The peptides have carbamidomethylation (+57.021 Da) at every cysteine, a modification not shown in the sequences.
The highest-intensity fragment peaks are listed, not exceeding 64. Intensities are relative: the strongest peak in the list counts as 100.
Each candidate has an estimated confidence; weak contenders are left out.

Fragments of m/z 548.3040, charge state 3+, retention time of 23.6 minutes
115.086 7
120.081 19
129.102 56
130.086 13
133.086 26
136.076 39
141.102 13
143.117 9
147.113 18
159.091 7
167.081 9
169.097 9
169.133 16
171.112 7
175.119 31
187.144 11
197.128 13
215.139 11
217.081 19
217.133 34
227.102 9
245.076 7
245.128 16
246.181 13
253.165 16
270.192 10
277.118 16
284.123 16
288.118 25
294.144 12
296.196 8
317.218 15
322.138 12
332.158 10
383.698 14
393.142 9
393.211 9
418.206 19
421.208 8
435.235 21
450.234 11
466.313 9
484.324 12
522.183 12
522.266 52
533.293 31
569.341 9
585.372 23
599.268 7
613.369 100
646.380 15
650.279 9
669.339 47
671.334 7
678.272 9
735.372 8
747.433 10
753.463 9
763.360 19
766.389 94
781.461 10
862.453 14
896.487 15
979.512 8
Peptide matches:
1. LRLTEPADTITDAVK, near certain, 99%
Mods: none
Calculated mass: 1641.8938 Da
Intensity explained: 37%
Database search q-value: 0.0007
Organism: Homo sapiens
Precursor neutral mass: 1641.890 Da
Termini: one end was not made by the enzyme
Explained peaks: 129.102 y1-H2O | 130.086 y1-NH3 | 147.113 y1 | 246.181 y2 | 253.165 b2-NH3 | 270.192 b2 | 284.123 internal PAD | 288.118 internal ADT | 317.218 y3 | 466.313 b4-H2O | 484.324 b4 | 533.293 y5 | 585.372 a5 | 613.369 b5 | 646.380 y6 | 747.433 y7 | 753.463 a7 | 781.461 b7 | 862.453 y8 | 896.487 b8 | 979.512 b9-H2O

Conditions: Sample species: Homo sapiens. The enzyme used for digestion was trypsin. These are HCD spectra acquired on Q Exactive.